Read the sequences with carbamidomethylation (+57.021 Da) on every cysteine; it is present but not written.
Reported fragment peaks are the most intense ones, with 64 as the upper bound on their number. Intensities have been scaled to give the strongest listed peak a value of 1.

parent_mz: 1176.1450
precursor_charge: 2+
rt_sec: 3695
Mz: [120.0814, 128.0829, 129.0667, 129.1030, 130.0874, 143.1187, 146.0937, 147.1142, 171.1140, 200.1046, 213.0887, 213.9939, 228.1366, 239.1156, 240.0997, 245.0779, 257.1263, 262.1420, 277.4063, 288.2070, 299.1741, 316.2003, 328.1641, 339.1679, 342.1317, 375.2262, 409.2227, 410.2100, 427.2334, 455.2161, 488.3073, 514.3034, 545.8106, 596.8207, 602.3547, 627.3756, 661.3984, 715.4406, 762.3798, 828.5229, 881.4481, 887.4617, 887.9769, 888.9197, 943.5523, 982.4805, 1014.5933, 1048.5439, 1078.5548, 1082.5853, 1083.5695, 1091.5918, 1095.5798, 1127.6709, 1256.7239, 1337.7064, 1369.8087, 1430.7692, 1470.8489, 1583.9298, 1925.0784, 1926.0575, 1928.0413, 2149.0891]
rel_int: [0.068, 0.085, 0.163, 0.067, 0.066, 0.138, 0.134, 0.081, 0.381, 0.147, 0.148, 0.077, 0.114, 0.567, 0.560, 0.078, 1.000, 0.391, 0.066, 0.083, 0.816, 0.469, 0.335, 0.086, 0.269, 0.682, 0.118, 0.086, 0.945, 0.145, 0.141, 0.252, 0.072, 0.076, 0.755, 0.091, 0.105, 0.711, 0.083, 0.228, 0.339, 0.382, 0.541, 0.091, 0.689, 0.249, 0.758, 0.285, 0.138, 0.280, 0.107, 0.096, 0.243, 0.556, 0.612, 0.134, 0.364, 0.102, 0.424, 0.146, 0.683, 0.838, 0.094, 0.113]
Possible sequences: {"VAQQPDELTLELADILNILDK": "confident, 99%"}
Modifications: none; Calculated mass: 2350.2632 Da; Precursor mass error: +5.2 ppm; Matched intensity: 70%; Bonds covered: 17 of 20; Protein match: Ephexin-1 (NGEF, Q8N5V2); Protein's organism: Homo sapiens; Observed mass: 2350.275 Da
Explained peaks: 129.1030 -> y1-H2O, 130.0874 -> y1-NH3, 143.1187 -> a2, 147.1142 -> y1, 171.1140 -> b2, 200.1046 -> internal AQ, 213.0887 -> internal PD, 228.1366 -> internal LN, 245.0779 -> internal DE, 257.1263 -> internal QQ, 262.1420 -> y2, 299.1741 -> b3, 328.1641 -> internal AQQ, 342.1317 -> internal PDE, 375.2262 -> y3, 409.2227 -> b4-H2O, 410.2100 -> b4-NH3, 427.2334 -> b4, 455.2161 -> internal PDEL, 488.3073 -> y4, 602.3547 -> y5, 715.4406 -> y6, 828.5229 -> y7, 881.4481 -> b8, 943.5523 -> y8, 982.4805 -> b9, 1014.5933 -> y9, 1078.5548 -> b10-NH3, 1082.5853 -> y19-NH3²⁺, 1095.5798 -> b10, 1127.6709 -> y10, 1256.7239 -> y11, 1337.7064 -> b12, 1369.8087 -> y12, 1470.8489 -> y13, 1583.9298 -> y14, 1925.0784 -> y17

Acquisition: Species of origin: Homo sapiens. Fragmentation type: HCD.